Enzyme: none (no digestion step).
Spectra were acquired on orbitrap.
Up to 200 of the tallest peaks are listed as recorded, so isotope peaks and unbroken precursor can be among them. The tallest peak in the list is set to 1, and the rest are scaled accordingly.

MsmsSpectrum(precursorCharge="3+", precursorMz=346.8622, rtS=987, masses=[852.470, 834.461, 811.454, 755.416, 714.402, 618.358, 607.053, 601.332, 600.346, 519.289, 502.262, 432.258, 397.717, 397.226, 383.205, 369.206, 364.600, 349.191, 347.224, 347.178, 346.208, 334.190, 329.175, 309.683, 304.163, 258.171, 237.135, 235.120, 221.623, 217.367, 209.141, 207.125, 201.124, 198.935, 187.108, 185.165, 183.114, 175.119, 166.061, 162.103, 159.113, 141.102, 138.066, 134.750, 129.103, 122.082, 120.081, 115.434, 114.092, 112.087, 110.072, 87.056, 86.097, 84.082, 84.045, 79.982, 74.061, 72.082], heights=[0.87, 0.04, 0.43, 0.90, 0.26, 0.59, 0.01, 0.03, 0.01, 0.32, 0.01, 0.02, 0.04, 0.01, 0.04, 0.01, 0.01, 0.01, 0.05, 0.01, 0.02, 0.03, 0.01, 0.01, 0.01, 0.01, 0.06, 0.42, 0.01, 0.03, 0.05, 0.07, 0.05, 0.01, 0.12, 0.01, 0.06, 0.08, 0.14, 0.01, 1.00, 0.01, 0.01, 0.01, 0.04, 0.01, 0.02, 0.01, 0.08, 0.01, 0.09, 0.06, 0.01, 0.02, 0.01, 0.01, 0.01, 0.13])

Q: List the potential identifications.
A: SVPHVSKER
Posterior probability: 99%

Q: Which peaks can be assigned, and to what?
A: 159.113 = a(2), 755.416 = y(6), 852.470 = y(7), 618.358 = y(5), 235.120 = int. PH, 519.289 = y(4), 72.082 = imm(V), 187.108 = b(2), 110.072 = imm(H), 175.119 = y(1), 207.125 = int. PH-CO, 237.135 = int. HV, 209.141 = int. HV-CO, 834.461 = y(7)-H2O, 334.190 = int. VPH, 601.332 = y(5)-NH3, 432.258 = y(3), 84.082 = imm(K-NH3), 502.262 = y(4)-NH3, 369.206 = y(6)-H2O^2+, 304.163 = y(2), 112.087 = imm(R-NH3), 600.346 = y(5)-H2O, 309.683 = y(5)^2+, 84.045 = imm(E-H2O)

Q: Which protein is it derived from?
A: Outer kinetochore KNL1 complex subunit KNL1 (KNL1, Q8NG31), residues 564 to 572.

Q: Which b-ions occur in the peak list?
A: b2.

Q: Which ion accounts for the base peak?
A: m/z 159.113 is due to a(2), that is, the first 2 residues (SV), charge 1+, minus CO.